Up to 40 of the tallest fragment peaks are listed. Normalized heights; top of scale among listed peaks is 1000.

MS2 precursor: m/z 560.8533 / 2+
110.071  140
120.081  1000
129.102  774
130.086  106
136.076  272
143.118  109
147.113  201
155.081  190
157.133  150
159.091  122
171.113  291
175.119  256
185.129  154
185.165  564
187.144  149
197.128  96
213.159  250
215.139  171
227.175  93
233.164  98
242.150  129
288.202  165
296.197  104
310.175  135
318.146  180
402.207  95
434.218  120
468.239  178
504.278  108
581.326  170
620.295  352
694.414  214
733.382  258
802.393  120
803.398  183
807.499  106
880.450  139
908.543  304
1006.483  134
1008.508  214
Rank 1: VLTLLLSAYK
How sure: very high
Chemical formula: C54H93N11O14
Precursor error: +1.5 ppm
Bond coverage: 7 of 9
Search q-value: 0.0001
Species: Homo sapiens
Observed mass: 1119.692 Da
Order not shown by the fragments: V1-L2, S7-A8
What each peak is:
  129.102 y1-H2O
  185.165 a2
  908.543 y8
  136.076 immonium Y
  213.159 b2
  694.414 y6
  147.113 y1
  468.239 y4
  581.326 y5
  310.175 y2
  130.086 y1-NH3
  807.499 y7
  296.197 b3-H2O
Probably mixed in: LGAFLWMQR, 2+, precursor 561.30. Ions: b2 171.113, y1 175.119, b3 242.150, y3 434.218, y4 620.295, y5 733.382, y6 880.450, y8 1008.508

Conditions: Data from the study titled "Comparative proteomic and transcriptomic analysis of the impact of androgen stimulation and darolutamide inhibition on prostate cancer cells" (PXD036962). Species of origin: Homo sapiens. Recorded for this sample: strain: VCaP; material: prostate cancer cell line. Proteins were proteolysed with trypsin. MS instrument: Q Exactive Plus | fragmentation: HCD.